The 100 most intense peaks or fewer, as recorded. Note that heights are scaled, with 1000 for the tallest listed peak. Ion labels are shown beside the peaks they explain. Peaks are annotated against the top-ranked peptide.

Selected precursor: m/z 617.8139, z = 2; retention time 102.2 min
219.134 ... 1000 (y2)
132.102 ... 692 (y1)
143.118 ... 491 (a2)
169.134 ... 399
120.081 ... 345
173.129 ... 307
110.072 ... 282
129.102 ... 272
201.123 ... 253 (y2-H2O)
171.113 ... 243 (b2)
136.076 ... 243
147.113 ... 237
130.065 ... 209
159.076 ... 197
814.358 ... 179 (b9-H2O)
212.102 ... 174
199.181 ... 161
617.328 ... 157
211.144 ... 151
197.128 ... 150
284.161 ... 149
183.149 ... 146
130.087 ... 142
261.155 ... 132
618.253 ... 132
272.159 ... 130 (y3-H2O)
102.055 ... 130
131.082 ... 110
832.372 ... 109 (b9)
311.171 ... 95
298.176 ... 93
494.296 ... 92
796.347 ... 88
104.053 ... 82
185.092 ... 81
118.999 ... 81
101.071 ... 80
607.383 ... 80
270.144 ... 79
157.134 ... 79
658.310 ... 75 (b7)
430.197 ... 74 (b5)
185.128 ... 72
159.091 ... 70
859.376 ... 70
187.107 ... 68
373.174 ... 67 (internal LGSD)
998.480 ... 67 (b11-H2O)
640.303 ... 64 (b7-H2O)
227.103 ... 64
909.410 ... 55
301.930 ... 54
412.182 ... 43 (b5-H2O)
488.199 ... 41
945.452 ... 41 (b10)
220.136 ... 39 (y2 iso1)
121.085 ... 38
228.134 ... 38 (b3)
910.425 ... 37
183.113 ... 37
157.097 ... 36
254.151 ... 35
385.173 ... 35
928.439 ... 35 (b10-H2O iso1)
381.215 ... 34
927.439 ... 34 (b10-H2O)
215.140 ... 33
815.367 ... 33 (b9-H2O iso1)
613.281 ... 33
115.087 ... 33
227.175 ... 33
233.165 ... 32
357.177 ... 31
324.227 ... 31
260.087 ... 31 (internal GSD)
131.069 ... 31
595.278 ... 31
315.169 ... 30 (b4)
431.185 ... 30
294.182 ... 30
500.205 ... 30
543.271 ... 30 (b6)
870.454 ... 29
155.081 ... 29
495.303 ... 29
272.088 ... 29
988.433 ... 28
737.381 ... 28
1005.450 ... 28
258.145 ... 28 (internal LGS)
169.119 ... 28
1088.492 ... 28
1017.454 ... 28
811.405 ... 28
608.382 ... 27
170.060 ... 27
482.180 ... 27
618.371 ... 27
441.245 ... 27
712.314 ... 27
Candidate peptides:
1) GLGSDLDSSLASL (prob. 99%)
Modified residues: none | Matched intensity: 36% | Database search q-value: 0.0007 | Protein match: Clathrin coat assembly protein AP180 (Snap91, Q61548) | Residues: 750-762 | Residues whose order the peaks leave open: G1-L2

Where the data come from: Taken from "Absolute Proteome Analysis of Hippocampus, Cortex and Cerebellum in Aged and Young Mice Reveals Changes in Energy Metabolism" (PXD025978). The analysed material came from Mus musculus. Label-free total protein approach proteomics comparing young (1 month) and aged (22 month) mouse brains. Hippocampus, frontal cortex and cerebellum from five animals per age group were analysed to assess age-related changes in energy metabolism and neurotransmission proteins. Experimental condition: strain: C57BL/10J; extract: SDS lysate, MED FASP LysC and trypsin digest. Cleaved with trypsin. The instrument in this experiment was Q Exactive HF; ions were fragmented by HCD.